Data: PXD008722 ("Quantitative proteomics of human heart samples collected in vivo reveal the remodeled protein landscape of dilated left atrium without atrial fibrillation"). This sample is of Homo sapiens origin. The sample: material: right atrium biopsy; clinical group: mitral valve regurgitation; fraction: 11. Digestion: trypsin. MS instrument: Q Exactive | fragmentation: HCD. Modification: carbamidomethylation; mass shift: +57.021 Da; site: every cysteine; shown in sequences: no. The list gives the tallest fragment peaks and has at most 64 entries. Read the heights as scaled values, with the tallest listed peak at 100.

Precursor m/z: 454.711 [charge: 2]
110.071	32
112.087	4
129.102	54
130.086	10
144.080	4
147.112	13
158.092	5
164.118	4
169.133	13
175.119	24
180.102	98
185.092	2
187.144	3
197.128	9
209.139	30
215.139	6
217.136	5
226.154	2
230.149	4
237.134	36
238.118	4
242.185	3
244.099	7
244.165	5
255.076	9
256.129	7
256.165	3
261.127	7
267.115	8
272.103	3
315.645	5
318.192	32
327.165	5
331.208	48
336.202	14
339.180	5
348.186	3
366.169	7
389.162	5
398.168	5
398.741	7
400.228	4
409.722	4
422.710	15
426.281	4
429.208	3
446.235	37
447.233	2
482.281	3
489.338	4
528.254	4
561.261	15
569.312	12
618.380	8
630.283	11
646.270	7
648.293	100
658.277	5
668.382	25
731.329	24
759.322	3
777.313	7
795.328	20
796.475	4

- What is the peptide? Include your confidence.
  IM[Oxidation]SEQER
ID confidence: probable, 95%

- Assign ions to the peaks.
  y5 648.293, y6-CH4SO 731.329, y1 175.119, y6 795.328, precursor-CH4SO++ 422.710, y4 561.261, y5-H2O 630.283, b2-CH4SO 197.128, y6-H2O 777.313, y6-CH4SO++ 366.169, b2 261.127, y6++ 398.168, y1-NH3 158.092, y5-H2O++ 315.645, y6-H2O++ 389.162, immonium R-NH3 112.087
Further peaks fit a co-eluting peptide: IKVSHIGR (2+), giving b2 242.185, y4 482.281, y5 569.312, y6 668.382, y7 796.475